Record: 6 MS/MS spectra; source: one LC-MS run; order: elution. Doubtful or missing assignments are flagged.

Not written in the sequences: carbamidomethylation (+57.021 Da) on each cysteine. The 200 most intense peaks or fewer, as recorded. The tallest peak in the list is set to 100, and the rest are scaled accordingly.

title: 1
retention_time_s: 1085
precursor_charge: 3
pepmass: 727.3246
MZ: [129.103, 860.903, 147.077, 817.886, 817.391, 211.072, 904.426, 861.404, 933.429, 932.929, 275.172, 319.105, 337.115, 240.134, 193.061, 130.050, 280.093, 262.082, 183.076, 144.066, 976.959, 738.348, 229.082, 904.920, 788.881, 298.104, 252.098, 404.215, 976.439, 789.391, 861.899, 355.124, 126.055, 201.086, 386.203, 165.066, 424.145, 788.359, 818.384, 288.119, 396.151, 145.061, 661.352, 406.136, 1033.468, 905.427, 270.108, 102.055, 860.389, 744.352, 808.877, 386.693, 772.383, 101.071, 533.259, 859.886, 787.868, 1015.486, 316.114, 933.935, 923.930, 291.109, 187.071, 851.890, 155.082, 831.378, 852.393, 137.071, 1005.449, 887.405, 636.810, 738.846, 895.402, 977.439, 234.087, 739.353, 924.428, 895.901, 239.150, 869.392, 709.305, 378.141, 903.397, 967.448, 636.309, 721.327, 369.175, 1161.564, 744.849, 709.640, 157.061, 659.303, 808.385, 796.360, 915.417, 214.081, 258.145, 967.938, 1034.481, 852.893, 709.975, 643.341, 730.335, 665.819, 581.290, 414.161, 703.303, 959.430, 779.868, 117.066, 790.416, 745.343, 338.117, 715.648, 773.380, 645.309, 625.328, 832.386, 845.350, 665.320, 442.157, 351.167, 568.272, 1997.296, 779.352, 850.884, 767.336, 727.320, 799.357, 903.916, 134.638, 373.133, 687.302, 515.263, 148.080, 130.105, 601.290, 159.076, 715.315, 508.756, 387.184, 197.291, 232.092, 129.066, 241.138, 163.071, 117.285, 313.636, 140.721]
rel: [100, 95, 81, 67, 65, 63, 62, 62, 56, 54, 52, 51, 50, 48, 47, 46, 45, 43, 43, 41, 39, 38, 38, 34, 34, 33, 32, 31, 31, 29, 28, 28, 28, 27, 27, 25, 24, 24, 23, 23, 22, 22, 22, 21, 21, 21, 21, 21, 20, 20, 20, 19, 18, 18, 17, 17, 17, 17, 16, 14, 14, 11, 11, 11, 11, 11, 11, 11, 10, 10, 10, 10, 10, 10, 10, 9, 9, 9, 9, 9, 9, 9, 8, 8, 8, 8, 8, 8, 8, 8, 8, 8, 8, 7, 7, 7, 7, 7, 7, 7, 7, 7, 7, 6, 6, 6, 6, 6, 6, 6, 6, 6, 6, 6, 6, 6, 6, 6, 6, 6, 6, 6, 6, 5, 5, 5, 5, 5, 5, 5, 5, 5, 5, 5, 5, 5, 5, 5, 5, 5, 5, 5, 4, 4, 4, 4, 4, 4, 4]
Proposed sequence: (+26)-DSSGWSSSKDKDAYSSFGSR - 35% / another sequence or form - 65%
Fragment assignments: 201.086: a2, 211.072: b2-H2O, 229.082: b2, 288.119: a3, 298.104: b3-H2O, 316.114: b3, 355.124: b4-H2O, 373.133: b4, 721.327: p-H2O+++, 727.320: p+++, 904.426: y16++, 904.920: y16++ iso1, 905.427: y16++ iso2, 923.930: y17-H2O++, 924.428: y17-H2O++ iso1, 932.929: y17++, 933.429: y17++ iso1, 933.935: y17++ iso2, 967.448: y18-H2O++, 976.439: y18++

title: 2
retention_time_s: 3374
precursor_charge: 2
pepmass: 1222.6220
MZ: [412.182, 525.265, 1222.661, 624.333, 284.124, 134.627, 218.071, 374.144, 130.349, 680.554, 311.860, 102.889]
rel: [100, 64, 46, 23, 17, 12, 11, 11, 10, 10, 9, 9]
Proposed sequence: (+26)-EQQIVIQSSGGLSKDDIENMVK - 40% / another sequence or form - 60%
Fragment assignments: 284.124: b2, 412.182: b3, 525.265: b4, 624.333: b5

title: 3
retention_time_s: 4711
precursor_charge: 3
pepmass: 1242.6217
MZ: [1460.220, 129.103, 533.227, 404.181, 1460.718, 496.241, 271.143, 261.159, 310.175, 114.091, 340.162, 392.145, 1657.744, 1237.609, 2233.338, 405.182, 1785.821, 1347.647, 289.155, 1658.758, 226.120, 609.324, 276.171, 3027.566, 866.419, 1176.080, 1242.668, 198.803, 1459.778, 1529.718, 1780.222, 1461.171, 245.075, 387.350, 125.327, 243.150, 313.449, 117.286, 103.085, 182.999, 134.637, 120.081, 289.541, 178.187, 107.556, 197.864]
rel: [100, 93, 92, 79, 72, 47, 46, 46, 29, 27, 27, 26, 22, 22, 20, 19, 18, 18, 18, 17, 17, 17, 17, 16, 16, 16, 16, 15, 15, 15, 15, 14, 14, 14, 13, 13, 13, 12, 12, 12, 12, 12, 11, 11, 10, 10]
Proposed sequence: (ac)-VFDEFKPLVEEPQNLIKQNCELFEQLGEYK - 40% / another sequence or form - 60%
Fragment assignments: 114.091: a1, 120.081: immonium F, 129.103: y1-H2O, 226.120: internal PQ, 245.075: internal DE, 261.159: a2, 271.143: b2-H2O, 276.171: internal FK, 289.155: b2, 310.175: y2, 340.162: internal PQN, 392.145: internal FDE, 404.181: b3, 405.182: b3 iso1, 496.241: y4, 533.227: b4, 609.324: y5, 866.419: y7, 1176.080: y19++, 1237.609: y10-H2O, 1529.718: y12, 1657.744: y13, 1658.758: y13 iso1, 1785.821: y14

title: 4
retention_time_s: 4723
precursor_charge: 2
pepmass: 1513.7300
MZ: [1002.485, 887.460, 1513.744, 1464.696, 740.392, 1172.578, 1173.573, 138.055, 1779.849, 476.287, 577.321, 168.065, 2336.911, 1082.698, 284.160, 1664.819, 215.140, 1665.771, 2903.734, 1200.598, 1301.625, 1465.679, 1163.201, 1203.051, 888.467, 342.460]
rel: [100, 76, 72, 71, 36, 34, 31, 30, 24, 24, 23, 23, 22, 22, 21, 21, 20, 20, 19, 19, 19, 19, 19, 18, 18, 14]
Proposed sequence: TLSSSTQAN(deam)LEIDSLYEGIDFYTSITR with an M+1 precursor - 50% / TLSSSTQANLEIDSLYEGIDFYTSITR with an M+2 precursor - 25% / TLSSSTQ(deam)ANLEIDSLYEGIDFYTSITR with an M+1 precursor - 15%
Deamidation and a 13C precursor both add about 1 Da.
Taxon: Homo sapiens
Fragment assignments (top candidate): 215.140: b2, 284.160: b3-H2O, 476.287: y4, 577.321: y5, 740.392: y6, 887.460: y7, 888.467: y7 iso1, 1002.485: y8, 1172.578: y10, 1173.573: y10 iso1, 1301.625: y11, 1464.696: y12, 1664.819: y14, 1779.849: y15

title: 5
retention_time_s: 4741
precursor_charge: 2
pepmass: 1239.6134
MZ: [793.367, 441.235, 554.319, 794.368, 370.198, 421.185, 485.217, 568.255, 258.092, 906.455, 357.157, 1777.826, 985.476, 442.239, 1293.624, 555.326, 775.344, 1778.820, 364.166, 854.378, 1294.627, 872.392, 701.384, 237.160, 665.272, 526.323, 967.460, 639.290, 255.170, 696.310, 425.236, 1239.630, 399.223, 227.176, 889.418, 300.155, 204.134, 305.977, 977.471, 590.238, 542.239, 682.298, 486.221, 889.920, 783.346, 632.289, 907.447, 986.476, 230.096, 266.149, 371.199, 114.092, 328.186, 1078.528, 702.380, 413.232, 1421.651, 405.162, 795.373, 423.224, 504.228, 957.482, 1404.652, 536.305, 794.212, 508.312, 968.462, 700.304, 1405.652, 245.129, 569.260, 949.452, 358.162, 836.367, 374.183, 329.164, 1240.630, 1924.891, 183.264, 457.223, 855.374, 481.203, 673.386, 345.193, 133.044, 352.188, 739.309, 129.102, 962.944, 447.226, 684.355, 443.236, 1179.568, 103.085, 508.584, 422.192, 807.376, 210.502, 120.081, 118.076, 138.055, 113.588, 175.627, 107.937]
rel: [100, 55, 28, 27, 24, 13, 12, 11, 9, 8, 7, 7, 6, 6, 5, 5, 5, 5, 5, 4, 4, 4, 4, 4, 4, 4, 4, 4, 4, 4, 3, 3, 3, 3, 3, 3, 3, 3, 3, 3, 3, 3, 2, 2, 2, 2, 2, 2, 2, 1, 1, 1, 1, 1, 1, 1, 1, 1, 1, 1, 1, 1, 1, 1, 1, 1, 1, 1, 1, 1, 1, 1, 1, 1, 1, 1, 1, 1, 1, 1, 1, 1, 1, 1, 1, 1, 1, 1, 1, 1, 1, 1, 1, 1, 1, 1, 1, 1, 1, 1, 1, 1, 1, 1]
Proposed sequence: (ac)-VLDALFPCVQGGTTAIPGAFGCGK - 90%
Mods: acetylation on the N-terminus | Monoisotopic mass: 2477.2083 Da | Mass error: +1.6 ppm | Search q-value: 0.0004 | Taxon: Homo sapiens
Fragment assignments: 114.092: a1, 120.081: immonium F, 129.102: y1-H2O, 133.044: immonium C(cam), 204.134: y2, 227.176: a2, 230.096: internal PC-CO, 237.160: b2-H2O, 245.129: internal FP, 255.170: b2, 258.092: internal PC, 300.155: internal LDA, 352.188: b3-H2O, 357.157: internal PCV, 358.162: internal PCV iso1, 364.166: y3, 370.198: b3, 371.199: b3 iso1, 421.185: y4, 422.192: y4 iso1, 423.224: b4-H2O, 441.235: b4, 442.239: b4 iso1, 447.226: internal DALF, 485.217: internal PCVQ, 486.221: internal PCVQ iso1, 504.228: internal FPCV, 526.323: a5, 536.305: b5-H2O, 542.239: internal PCVQG, 554.319: b5, 555.326: b5 iso1, 568.255: y5, 569.260: y5 iso1, 590.238: internal PGAFGC, 639.290: y6, 673.386: a6, 696.310: y7, 701.384: b6, 793.367: y8, 794.368: y8 iso1, 795.373: y8 iso2, 889.418: y18++, 889.920: y18++ iso1, 906.455: y9, 962.944: y19++, 977.471: y10, 1078.528: y11, 1179.568: y12, 1293.624: y14, 1294.627: y14 iso1, 1404.652: y15-NH3, 1405.652: y15-NH3 iso1, 1777.826: y18, 1778.820: y18 iso1, 1924.891: y19

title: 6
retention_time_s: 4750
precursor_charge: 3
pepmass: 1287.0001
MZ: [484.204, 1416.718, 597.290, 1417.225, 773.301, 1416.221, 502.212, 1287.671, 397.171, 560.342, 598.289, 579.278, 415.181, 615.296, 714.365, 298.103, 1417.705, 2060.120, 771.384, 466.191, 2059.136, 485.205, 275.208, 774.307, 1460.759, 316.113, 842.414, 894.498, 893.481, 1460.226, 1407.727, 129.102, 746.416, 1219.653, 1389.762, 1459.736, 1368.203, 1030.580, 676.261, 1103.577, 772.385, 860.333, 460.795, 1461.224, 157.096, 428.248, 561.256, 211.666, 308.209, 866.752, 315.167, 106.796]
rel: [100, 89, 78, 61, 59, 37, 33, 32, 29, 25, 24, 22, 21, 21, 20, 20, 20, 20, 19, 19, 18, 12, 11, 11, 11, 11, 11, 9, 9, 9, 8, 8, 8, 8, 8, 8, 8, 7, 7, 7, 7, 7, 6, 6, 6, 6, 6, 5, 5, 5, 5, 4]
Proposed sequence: (ac)-EGSVSIVGAVSPPGGDFSDPVTSATLGIVQVFWGLDKK - 40% / another sequence or form - 60%
Fragment assignments: 129.102: y1-H2O, 157.096: internal VG, 275.208: y2, 298.103: b3-H2O, 315.167: internal GAVS, 316.113: b3, 397.171: b4-H2O, 415.181: b4, 484.204: b5-H2O, 485.205: b5-H2O iso1, 502.212: b5, 560.342: y5, 597.290: b6-H2O, 598.289: b6-H2O iso1, 615.296: b6, 714.365: b7, 746.416: y6, 771.384: b8, 772.385: b8 iso1, 842.414: b9, 893.481: y7, 1103.577: y9-NH3, 1389.762: y12, 1407.727: y27-NH3++, 1416.221: y27++, 1416.718: y27++ iso1, 1417.225: y27++ iso2, 1459.736: y28++, 1460.226: y28++ iso1, 2059.136: y19

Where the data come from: Species: Homo sapiens. Sample details: run type: fraction series; material: kidney cortex biopsy, pooled; fraction: gel slice 10. The protease used was trypsin. Acquired on Q Exactive HF.